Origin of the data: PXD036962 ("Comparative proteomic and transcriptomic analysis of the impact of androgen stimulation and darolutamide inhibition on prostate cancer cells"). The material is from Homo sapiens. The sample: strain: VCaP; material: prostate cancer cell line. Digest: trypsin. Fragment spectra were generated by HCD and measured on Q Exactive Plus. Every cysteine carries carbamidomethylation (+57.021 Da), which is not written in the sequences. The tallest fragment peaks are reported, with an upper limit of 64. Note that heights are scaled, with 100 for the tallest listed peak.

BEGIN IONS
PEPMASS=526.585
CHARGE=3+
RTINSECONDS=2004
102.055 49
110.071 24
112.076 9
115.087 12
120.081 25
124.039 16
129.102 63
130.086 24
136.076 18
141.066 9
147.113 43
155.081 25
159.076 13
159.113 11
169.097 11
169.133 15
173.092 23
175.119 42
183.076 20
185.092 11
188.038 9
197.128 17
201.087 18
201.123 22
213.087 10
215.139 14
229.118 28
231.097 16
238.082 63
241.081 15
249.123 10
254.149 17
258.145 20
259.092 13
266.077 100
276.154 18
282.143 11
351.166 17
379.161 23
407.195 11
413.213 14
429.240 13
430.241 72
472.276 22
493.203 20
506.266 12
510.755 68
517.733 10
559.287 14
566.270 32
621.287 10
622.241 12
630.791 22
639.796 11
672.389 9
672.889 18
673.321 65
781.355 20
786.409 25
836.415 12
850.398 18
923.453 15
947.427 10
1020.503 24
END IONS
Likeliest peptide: EAVEEPSSKDVMEK [99%]
Modified residues: none | Theoretical neutral mass: 1576.7291 Da | Explained intensity: 35% | Bond coverage: 10 of 13 | Precursor neutral mass: 1576.733 Da
Peak assignments:
* 102.055 = a(1)
* 129.102 = y(1)-H2O
* 130.086 = y(1)-NH3
* 147.113 = y(1)
* 173.092 = a(2)
* 183.076 = b(2)-H2O
* 201.087 = b(2)
* 258.145 = y(2)-H2O
* 276.154 = y(2)
* 282.143 = b(3)-H2O
* 407.195 = y(3)
* 506.266 = y(4)
* 510.755 = y(9)^2+
* 566.270 = y(10)-H2O^2+
* 621.287 = y(5)
* 630.791 = y(11)-H2O^2+
* 639.796 = y(11)^2+
* 836.415 = y(7)
* 923.453 = y(8)
* 1020.503 = y(9)